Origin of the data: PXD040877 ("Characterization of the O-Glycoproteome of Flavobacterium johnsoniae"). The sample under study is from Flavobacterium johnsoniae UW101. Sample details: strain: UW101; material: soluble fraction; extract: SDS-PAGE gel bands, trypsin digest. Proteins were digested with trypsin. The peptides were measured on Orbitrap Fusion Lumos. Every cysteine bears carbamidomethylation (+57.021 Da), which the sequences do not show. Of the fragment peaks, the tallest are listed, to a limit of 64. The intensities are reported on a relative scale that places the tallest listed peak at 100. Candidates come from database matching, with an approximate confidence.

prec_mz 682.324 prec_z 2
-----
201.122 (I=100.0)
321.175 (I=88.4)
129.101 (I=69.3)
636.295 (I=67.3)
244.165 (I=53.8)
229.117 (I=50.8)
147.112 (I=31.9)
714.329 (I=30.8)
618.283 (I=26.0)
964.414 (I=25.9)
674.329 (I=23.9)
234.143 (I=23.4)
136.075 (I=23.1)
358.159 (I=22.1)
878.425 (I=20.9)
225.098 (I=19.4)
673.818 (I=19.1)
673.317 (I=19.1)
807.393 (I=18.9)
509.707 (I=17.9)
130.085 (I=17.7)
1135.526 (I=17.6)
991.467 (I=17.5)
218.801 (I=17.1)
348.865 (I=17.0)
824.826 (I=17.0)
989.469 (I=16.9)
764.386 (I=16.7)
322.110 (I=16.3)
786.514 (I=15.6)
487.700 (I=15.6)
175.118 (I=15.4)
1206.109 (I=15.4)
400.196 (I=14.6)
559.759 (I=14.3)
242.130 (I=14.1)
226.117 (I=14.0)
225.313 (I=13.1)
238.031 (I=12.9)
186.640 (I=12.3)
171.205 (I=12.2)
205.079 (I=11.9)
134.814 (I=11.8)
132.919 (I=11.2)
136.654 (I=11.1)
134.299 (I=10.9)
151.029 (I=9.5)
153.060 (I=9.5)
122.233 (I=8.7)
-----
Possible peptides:
1) DLEQNKPW[+31.9898]SSK [fairly high]
Modifications: dioxidation on W8
Formula: C58H90N16O22
Share of listed intensity explained: 55%
Bonds covered: 8 of 10
Protein's organism: Flavobacterium johnsoniae
Fragment ions: y1 (147.112); y2 (234.143); y3 (321.175); y5 (636.295); y6 (764.386); y7 (878.425); y9 (1135.526); b2 (229.117); b3 (358.159); y1-H2O (129.101); y1-NH3 (130.085); y5-H2O (618.283); y8-NH3 (989.469); y9-NH3++ (559.759); b7-H2O (807.393); a2 (201.122); precursor-H2O++ (673.317); precursor-NH3++ (673.818)